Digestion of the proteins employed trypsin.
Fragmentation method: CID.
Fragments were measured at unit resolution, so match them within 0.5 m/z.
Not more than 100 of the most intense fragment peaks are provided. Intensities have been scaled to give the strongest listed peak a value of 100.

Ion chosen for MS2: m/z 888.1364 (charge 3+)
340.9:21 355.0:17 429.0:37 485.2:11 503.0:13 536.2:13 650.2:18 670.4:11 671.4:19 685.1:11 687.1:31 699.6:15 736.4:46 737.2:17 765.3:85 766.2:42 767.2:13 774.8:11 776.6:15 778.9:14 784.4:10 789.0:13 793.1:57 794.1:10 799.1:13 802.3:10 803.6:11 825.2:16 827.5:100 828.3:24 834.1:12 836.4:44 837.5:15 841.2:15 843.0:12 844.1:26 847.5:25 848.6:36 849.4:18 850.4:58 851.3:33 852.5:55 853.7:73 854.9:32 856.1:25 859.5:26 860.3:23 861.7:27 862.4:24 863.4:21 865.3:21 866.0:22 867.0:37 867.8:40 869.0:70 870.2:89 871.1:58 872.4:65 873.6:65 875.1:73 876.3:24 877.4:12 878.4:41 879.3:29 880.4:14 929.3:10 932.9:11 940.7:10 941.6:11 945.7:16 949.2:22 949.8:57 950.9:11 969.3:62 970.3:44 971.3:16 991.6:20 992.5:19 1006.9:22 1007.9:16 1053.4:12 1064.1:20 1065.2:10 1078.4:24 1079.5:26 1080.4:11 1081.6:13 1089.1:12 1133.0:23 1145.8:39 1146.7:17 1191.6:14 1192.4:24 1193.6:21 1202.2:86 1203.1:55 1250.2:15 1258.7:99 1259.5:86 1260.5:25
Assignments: 536.2 -> y4, 650.2 -> y5, 765.3 -> y6, 878.4 -> y7, 991.6 -> y8, 1078.4 -> y9, 1191.6 -> y10, 847.5 -> y14²⁺, 1053.4 -> y18²⁺, 799.1 -> b6, 870.2 -> b7, 969.3 -> b8, 485.2 -> b8²⁺, 687.1 -> b11²⁺, 736.4 -> b12²⁺, 793.1 -> b13²⁺, 836.4 -> b14²⁺, 949.8 -> b16²⁺, 1006.9 -> b17²⁺, 1064.1 -> b18²⁺, 1145.8 -> b19²⁺, 1202.2 -> b20²⁺, 1258.7 -> b21²⁺, 766.2 -> y6 M+1, 871.1 -> b7 M+1, 879.3 -> y7 M+1, 970.3 -> b8 M+1
Proposed sequence: [Carbamidomethyl]-IEKELEAVC[Carbamidomethyl]QDVLSLLDNYLIK
P(correct): 0.55
Next best: IEKE[Carbamidomethyl]LEAVC[Carbamidomethyl]QDVLSLLDNYLIK (prob. 0.05); IE[Carbamidomethyl]KELEAVC[Carbamidomethyl]QDVLSLLDNYLIK (prob. 0.05); another sequence or form (prob. 0.35)
The fragments leave the site open.
Measured neutral mass: 2661.387 Da